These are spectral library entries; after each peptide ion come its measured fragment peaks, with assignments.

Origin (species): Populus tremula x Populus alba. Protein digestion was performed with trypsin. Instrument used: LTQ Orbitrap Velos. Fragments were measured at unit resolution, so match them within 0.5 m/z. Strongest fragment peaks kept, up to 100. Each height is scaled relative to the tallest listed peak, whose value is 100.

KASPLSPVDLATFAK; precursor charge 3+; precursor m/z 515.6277
158.0	1	?
178.6	1	?
185.2	2	?
187.1	2	?
199.2	2	?
201.1	3	y2-NH3
218.2	4	y2
222.9	1	?
230.1	1	?
242.2	1	?
287.2	2	b3
292.8	11	b6(2+)
297.2	4	?
312.2	4	?
325.9	5	y6(2+)
332.4	10	b7-H2O(2+)
341.3	16	b7(2+)
365.3	9	y3
374.2	7	?
376.9	9	?
381.6	4	?
383.3	6	y7(2+)
391.1	20	b8(2+)
434.4	6	?
448.3	14	b9(2+) or y4-H2O
466.3	18	y4
472.6	12	?
481.5	100	y9(2+)
497.2	24	b5
503.9	13	?
505.0	38	b10(2+)
505.9	15	?
537.4	30	y5
540.6	11	b11(2+)
566.4	12	b6-H2O
582.0	9	?
584.3	45	b6
585.4	9	b6 iso1
591.0	16	b12(2+)
634.5	4	?
641.8	3	?
650.4	11	y6
664.7	7	?
673.6	6	y13(2+)
686.2	3	?
700.1	19	b14(2+) or y14-H2O(2+)
716.4	3	?
723.2	2	?
747.5	5	y7-H2O
765.5	32	y7
766.4	14	y7 iso1
780.5	12	b8
781.5	3	b8 iso1
816.6	4	?
819.6	3	?
830.6	6	?
831.6	2	?
864.6	6	y8
882.5	2	?
895.7	6	?
896.7	4	?
930.6	2	?
943.5	2	?
944.4	3	?
951.6	1	?
961.6	4	y9
962.8	2	y9 iso1
963.7	4	?
1270.8	1	?
Chance of being right: 99%

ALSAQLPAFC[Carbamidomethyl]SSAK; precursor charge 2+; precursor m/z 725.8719
287.2	1	?
325.3	2	b4-H2O
327.2	1	?
340.1	3	?
343.1	2	?
380.2	3	?
381.2	3	?
393.3	2	?
398.2	6	?
400.3	2	?
426.2	4	?
436.2	2	?
443.2	2	a5
453.3	8	b5-H2O
456.3	3	?
471.3	7	b5
472.3	2	b5 iso1
505.8	4	?
549.5	4	?
556.4	3	a6
566.4	9	b6-H2O
567.4	4	?
584.4	19	b6
585.4	6	b6 iso1
625.3	4	?
625.9	3	?
633.9	10	y12(2+)
641.3	2	?
656.3	8	?
699.3	4	y6
706.3	3	?
707.7	7	?
708.8	3	?
710.2	3	?
717.0	8	precursor-H2O(2+)
752.5	2	?
770.5	2	?
779.4	1	?
780.5	1	?
797.5	1	?
837.6	1	?
867.5	100	y8
868.5	38	y8 iso1
869.6	9	?
899.6	3	b9
980.6	18	y9
981.5	9	y9 iso1
982.8	2	?
1010.5	42	?
1091.8	2	?
1108.8	7	y10
1109.7	5	y10 iso1
1110.5	1	?
1146.9	1	?
1179.9	1	?
1266.8	2	?
1270.8	1	?
1305.1	1	?
Chance of being right: 99%

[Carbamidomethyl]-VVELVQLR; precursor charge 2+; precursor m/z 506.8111
166.3	1	?
175.2	3	y1
183.1	3	?
197.2	1	?
202.0	1	?
211.2	1	?
215.1	3	?
215.9	1	?
221.2	3	?
222.3	3	?
223.1	6	?
224.1	4	?
227.3	5	?
228.1	36	a2
229.2	5	?
243.2	6	?
244.2	1	?
256.1	24	b2
281.0	20	?
282.0	42	?
283.0	61	?
284.0	40	?
285.0	14	?
288.3	6	y2
339.3	3	?
342.1	5	?
343.0	9	?
344.1	6	?
345.2	3	?
385.2	28	b3
416.3	23	y3
417.1	13	?
418.1	29	?
419.1	12	?
420.9	14	?
470.2	7	?
471.3	6	?
488.2	20	?
489.1	29	?
490.1	15	?
491.1	10	?
498.2	17	?
515.5	22	y4
543.4	5	?
570.3	2	?
583.6	2	?
597.5	10	b5
598.5	3	b5 iso1
610.6	2	?
628.6	19	y5
629.5	8	y5 iso1
632.5	4	?
656.4	3	?
680.1	3	?
695.9	2	?
696.5	3	?
697.5	6	a6
725.6	3	b6
751.5	3	?
752.7	2	?
757.5	100	y6
758.5	35	y6 iso1
770.6	13	?
771.6	7	?
809.5	5	?
810.7	7	?
838.7	4	?
839.6	2	?
856.7	5	y7
863.7	1	?
864.5	1	?
897.8	2	?
898.6	1	?
900.8	2	?
Chance of being right: 85%

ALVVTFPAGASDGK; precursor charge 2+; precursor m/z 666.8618
239.1	4	?
240.1	1	?
254.1	1	?
268.1	1	?
284.1	16	b3
285.1	3	?
286.2	1	?
319.1	2	y3
339.2	2	?
355.2	4	a4
367.2	4	?
371.3	3	?
383.3	11	b4
385.2	4	?
406.3	5	y4
429.2	3	?
431.2	2	?
456.1	5	?
466.4	6	b5-H2O
484.3	14	b5
514.2	12	?
515.2	9	?
534.5	6	?
565.9	15	y12-H2O(2+)
574.7	18	?
575.5	9	?
580.7	10	?
613.3	43	b6-H2O
614.3	10	b6-H2O iso1
621.5	9	?
629.8	10	?
631.3	41	b6 or y13(2+)
635.7	11	?
684.5	5	?
702.4	100	y8
703.4	28	y8 iso1
704.4	2	?
710.5	3	b7-H2O
715.5	3	?
739.2	3	?
781.5	4	b8-H2O
801.4	4	?
811.7	3	?
817.2	3	?
822.9	3	?
825.1	4	?
838.8	3	?
849.5	50	y9
850.4	15	y9 iso1
895.6	3	?
909.5	3	b10-H2O
928.6	2	?
933.8	3	?
950.5	53	y10
951.5	22	y10 iso1
952.5	2	?
987.9	2	?
990.5	1	?
1031.6	3	?
1047.6	2	?
1049.5	28	y11
1050.7	9	y11 iso1
1067.7	1	?
1068.8	1	?
1096.6	2	?
1127.7	1	?
1129.7	2	b12
1130.7	2	y12-H2O
1131.9	1	y12-H2O iso1
1148.7	4	y12
1149.8	3	y12 iso1
Chance of being right: 99%